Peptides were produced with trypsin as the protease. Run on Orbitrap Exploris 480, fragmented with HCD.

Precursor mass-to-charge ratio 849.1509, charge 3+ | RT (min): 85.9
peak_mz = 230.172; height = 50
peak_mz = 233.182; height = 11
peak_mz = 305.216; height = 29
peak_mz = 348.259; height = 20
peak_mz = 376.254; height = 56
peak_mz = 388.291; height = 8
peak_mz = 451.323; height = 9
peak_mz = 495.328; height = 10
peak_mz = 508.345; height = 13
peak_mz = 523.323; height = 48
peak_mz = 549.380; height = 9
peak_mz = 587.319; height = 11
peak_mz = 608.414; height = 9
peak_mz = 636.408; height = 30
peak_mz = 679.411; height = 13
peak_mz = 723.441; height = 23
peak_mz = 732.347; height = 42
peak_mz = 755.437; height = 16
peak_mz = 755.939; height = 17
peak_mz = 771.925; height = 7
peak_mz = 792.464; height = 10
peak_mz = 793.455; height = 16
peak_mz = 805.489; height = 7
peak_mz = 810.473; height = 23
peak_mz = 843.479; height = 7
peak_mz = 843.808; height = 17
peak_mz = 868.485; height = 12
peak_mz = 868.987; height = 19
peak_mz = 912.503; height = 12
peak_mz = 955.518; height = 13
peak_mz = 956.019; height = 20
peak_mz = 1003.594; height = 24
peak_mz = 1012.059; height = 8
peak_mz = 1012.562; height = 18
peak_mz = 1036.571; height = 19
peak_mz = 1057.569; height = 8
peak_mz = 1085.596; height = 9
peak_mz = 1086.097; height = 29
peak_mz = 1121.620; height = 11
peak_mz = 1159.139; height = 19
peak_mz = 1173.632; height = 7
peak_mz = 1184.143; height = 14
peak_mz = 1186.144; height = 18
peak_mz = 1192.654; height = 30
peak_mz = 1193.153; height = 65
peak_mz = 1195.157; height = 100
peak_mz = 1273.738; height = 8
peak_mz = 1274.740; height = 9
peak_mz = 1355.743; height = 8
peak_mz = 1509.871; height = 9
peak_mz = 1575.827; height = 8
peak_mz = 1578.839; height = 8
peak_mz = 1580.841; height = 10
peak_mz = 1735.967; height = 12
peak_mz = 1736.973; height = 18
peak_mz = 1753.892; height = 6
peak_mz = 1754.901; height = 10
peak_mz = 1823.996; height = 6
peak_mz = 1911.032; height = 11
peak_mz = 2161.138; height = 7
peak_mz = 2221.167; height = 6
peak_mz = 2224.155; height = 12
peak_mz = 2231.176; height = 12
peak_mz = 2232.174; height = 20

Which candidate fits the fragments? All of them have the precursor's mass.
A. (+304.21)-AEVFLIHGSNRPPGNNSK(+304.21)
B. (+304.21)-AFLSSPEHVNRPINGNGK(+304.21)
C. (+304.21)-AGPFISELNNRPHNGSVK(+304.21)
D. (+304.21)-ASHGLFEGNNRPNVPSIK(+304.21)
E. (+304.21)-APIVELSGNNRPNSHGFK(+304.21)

(+304.21)-AFLSSPEHVNRPINGNGK(+304.21) (B). Matches (b and y ions) = 3 for A, 22 for B, 3 for C, 3 for D and 4 for E.

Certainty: very strong
Annotated peaks: {"cleaved tag": 305.22, "a1+": 348.26, "b1+": 376.25, "y1+": 451.32, "a2+": 495.33, "y2+": 508.35, "b2+": 523.32, "b8++": 587.32, "a3+": 608.41, "b3+": 636.41, "y4+": 679.41, "b4+": 723.44, "y11++": 755.44, "y11++ isotope": 755.94, "b11++": 771.93, "b5-H2O+": 792.46, "y5+": 793.46, "b5+": 810.47, "prec-NH3+++": 843.48, "prec-NH3+++ isotope": 843.81, "y13++": 868.49, "y13++ isotope": 868.99, "y15++": 955.52, "y15++ isotope": 956.02, "y7+": 1003.59, "y16++": 1012.06, "y16++ isotope": 1012.56, "b7+": 1036.57, "y17++": 1085.60, "b8+": 1173.63, "y9+": 1273.74, "y9+ isotope": 1274.74, "y11+": 1509.87, "y13+": 1735.97, "y13+ isotope": 1736.97}